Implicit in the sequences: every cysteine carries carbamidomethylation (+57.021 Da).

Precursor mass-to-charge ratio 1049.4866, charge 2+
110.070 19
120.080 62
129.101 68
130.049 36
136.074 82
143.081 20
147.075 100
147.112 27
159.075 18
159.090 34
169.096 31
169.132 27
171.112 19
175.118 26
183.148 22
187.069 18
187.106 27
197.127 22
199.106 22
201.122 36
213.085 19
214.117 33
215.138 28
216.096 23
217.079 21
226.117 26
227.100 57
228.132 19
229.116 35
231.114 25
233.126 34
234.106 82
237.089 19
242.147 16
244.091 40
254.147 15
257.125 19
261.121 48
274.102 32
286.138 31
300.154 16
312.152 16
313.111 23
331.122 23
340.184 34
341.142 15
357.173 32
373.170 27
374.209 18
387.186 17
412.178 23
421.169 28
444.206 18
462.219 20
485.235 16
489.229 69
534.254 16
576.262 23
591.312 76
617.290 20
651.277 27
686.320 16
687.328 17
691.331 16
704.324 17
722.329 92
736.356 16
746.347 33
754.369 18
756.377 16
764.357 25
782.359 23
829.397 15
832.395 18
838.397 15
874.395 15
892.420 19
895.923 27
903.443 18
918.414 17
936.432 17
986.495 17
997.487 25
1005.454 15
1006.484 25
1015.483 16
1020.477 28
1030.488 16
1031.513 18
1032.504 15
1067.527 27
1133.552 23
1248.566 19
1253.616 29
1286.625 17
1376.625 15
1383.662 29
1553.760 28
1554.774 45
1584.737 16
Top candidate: MVFTGDIQQIDQPYLDSQ
Confidence in the match: secure
Mods: none; Intensity explained: 38%; Cleavages seen: 11 of 17; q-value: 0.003; Residues whose order the peaks leave open: M1-V2, F3-D6, P13-Y14, L15-D16
Fragment annotation: 147.08 y(1), 234.11 y(2), 462.22 y(4), 722.33 y(6), 231.11 b(2), 651.28 b(6), 764.36 b(7), 892.42 b(8), 1020.48 b(9), 1133.55 b(10), 1248.57 b(11), 1376.63 b(12), 130.05 y(1)-NH3, 216.10 y(2)-H2O, 217.08 y(2)-NH3, 331.12 y(3)-H2O, 444.21 y(4)-H2O, 704.32 y(6)-H2O, 746.35 b(7)-H2O, 874.40 b(8)-H2O, 274.10 int TGD, 286.14 int GDI, 341.14 int DQP, 357.17 int DIQ, 387.19 int TGDI, 421.17 int FTGD, 489.23 int PYLD, 576.26 int PYLDS, 120.08 F immonium, 136.07 Y immonium

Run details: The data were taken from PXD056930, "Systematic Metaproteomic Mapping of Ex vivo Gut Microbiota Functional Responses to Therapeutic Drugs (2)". Recorded for this sample: organism: human gut metagenome; material: feces (ex vivo cultured gut microbiota). Digestion enzyme: trypsin. MS2 spectra: HCD, acquired on Orbitrap Exploris 480.